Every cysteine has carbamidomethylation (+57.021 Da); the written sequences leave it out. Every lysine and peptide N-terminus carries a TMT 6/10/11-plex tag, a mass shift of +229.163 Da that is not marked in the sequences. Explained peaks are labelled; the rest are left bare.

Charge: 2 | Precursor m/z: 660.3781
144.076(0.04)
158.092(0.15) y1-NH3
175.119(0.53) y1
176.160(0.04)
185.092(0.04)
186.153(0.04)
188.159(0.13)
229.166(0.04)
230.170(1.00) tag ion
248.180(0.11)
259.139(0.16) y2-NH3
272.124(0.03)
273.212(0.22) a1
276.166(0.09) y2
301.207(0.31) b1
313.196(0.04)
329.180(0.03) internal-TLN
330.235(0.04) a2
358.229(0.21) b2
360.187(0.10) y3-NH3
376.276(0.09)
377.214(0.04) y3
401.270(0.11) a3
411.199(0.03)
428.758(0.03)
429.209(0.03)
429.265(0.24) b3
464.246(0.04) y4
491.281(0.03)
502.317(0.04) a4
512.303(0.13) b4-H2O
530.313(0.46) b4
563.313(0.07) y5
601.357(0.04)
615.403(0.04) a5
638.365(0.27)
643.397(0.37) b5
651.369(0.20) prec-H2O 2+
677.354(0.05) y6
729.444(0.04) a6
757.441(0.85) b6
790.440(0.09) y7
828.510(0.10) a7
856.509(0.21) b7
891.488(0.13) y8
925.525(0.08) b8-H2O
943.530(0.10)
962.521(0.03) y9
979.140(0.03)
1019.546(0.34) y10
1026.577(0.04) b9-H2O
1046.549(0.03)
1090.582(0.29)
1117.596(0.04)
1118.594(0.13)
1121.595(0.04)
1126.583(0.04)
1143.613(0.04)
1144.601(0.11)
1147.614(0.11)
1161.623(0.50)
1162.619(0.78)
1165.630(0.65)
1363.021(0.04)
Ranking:
  AGATLNVSTTR [firm]
Calculated mass: 1318.7408 Da | Species: Homo sapiens | Measured neutral mass: 1318.742 Da | Order taken from the database: none

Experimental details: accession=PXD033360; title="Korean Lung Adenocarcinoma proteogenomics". The material is from Homo sapiens. The sample was digested using trypsin. Instrument: Q Exactive, HCD.